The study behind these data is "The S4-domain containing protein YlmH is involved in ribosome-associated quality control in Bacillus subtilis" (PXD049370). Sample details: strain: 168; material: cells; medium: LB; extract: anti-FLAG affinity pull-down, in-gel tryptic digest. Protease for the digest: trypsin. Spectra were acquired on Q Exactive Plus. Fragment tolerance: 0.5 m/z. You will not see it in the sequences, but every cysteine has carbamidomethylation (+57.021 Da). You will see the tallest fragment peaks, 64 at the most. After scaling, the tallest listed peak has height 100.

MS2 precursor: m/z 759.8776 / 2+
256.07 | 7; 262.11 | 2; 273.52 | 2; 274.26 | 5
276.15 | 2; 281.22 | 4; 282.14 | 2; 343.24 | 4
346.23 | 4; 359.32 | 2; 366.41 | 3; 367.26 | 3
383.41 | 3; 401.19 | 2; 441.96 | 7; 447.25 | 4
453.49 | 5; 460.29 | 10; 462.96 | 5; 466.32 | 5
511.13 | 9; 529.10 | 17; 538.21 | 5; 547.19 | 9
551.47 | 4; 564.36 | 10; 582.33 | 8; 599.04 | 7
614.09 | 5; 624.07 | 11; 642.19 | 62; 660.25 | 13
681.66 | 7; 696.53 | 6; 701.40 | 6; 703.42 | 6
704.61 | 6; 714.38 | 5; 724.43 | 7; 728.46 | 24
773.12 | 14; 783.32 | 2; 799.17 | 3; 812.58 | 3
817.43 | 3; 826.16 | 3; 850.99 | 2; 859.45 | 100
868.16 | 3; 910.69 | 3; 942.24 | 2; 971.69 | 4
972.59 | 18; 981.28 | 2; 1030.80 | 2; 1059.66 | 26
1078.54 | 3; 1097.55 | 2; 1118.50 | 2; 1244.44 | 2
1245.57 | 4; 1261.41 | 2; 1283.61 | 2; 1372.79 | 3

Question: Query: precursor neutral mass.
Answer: 1517.741 Da, calculated as (m/z − 1.00728) × 2.

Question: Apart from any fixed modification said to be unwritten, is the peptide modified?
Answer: Yes. To be listed: acetylation on the N-terminus.

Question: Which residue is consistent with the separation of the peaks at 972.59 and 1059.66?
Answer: The spacing comes out at 87.07. That corresponds to serine (S), residue mass 87.03.

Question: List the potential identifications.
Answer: [Acetyl]-ACGESIIPTTTGAAK [90%]

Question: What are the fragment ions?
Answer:
* 346.23 = y4+
* 447.25 = y5+
* 859.45 = y9+
* 972.59 = y10+
* 1059.66 = y11+
* 703.42 = y14++
* 460.29 = b4+
* 547.19 = b5+
* 660.25 = b6+
* 1372.79 = b14+
* 728.46 = y8-H2O+
* 256.07 = b2-H2O+
* 529.10 = b5-H2O+
* 642.19 = b6-H2O+
* 1283.61 = b13-H2O+

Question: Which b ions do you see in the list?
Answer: b4, b5, b6 and b14.

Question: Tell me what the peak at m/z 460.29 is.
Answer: At m/z 460.29 the ion is b4+, which denotes the first 4 residues (ACGE), charge 1+.

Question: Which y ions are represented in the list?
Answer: y4, y5, y9, y10, y11 and y14.

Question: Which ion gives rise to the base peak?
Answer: m/z 859.45, ion y9+, the last 9 residues (IPTTTGAAK), charge 1+.